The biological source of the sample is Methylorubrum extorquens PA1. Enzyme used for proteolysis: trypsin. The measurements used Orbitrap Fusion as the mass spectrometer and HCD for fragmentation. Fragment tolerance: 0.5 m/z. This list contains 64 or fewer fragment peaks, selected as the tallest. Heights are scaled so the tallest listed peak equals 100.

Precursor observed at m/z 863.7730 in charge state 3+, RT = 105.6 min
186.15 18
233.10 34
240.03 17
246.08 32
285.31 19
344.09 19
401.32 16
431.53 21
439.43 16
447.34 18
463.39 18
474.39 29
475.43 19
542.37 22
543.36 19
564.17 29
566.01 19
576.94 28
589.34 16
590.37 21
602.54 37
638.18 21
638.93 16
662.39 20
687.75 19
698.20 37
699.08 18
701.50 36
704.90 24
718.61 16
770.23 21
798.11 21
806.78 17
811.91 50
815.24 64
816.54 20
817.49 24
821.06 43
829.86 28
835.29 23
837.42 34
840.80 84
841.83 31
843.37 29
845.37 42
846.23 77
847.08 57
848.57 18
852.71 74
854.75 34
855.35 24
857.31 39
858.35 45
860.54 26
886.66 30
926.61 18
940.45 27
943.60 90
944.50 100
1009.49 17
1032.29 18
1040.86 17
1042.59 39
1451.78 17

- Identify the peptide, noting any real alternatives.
  ITFINEIADLC(cam)EQVGANVQEVAR
Assignment confidence: 99%

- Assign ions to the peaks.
  246.08: y2
447.34: a4
474.39: y4
566.01: b10(2+)
576.94: y11-18(2+)
589.34: b5
602.54: y5
701.50: y6
718.61: b6
815.24: b14-18(2+) or y7
852.71: b15(2+)
886.66: y8
926.61: y9-17
943.60: y9
1042.59: y10

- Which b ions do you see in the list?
  b5, b6, b10 and b15.